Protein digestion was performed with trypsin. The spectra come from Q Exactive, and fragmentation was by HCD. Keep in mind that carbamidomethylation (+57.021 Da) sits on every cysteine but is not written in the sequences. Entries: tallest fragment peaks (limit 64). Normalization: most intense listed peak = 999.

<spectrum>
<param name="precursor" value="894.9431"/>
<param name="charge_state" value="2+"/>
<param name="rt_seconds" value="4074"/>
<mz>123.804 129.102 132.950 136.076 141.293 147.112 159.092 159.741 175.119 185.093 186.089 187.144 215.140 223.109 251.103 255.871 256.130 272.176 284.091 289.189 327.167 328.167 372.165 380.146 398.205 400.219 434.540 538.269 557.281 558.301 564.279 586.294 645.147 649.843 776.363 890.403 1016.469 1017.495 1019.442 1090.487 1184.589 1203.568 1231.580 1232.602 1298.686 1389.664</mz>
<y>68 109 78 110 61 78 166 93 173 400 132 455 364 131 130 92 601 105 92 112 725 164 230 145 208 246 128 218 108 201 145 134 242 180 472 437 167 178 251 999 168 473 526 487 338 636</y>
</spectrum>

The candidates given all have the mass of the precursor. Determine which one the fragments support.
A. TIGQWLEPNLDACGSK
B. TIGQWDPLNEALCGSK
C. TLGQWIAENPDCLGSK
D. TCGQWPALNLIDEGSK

Result: C, TLGQWIAENPDCLGSK. The counts of b and y ions that match are 7 for A, 7 for B, 11 for C and 1 for D.

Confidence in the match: firm
Fragment matches: 147.112 y_1 | 564.279 y_5 | 776.363 y_7 | 890.403 y_8 | 1019.442 y_9 | 1090.487 y_10 | 1203.568 y_11 | 1389.664 y_12 | 215.140 b_2 | 400.219 b_4 | 586.294 b_5 | 129.102 y_1-18 | 187.144 a_2 | 558.301 a_5 | 186.089 int GQ | 372.165 int GQW | 159.092 Imm-W